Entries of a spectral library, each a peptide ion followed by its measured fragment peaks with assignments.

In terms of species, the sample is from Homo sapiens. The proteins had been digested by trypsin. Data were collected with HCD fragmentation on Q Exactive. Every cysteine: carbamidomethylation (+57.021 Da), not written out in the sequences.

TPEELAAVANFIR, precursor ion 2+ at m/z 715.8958
101.072;196
102.056;203 (E immonium)
104.054;76
110.072;235
120.082;416 (F immonium)
129.103;338
130.067;93
130.087;106
136.078;371
147.115;230
159.092;298
169.133;100
171.083;64
171.115;323 (a2)
173.130;151
175.121;325 (y1)
179.050;71
183.115;73
185.131;74 (internal LA)
185.167;62
186.125;74
197.131;106
199.074;59
199.110;325 (b2)
199.183;100
201.126;77
215.142;78
227.106;253 (internal PE)
227.179;83
228.138;120
229.122;64
245.131;61
246.184;88
247.113;70
265.120;79
276.107;120
284.194;67
300.161;95 (a3)
300.975;66
310.144;137 (b3-H2O)
326.179;104
328.156;177 (b3)
329.182;101
356.148;289 (internal PEE)
361.122;89
361.211;64
369.110;127
429.210;114
441.229;72
457.195;405 (b4)
466.255;57
469.234;138 (internal PEEL)
470.257;87
494.269;70
512.270;68
524.274;67
540.275;81 (internal PEELA)
542.292;115 (a5)
545.334;73
549.317;106 (y4)
552.270;87 (b5-H2O)
569.310;67
570.285;189 (b5)
587.294;84
611.328;72
620.362;335 (y5)
621.349;79
623.309;77 (b6-H2O)
632.380;105
636.349;87
641.332;84 (b6)
665.350;87 (y12++)
665.862;84
684.336;99
686.316;76
687.356;65
698.373;88
706.868;91 (p-H2O++)
707.380;186 (p-NH3++)
712.349;90 (b7)
719.421;584 (y6)
778.415;79
790.469;640 (y7)
818.457;134
844.422;64
861.503;1000 (y8)
879.427;197
929.481;66
930.497;107
946.542;105
966.490;172
974.589;508 (y9)
975.575;197
988.572;90
1065.486;110
1103.632;387 (y10)
1104.619;170
1105.607;79
1232.669;261 (y11)
1233.640;123
Certainty: 0.99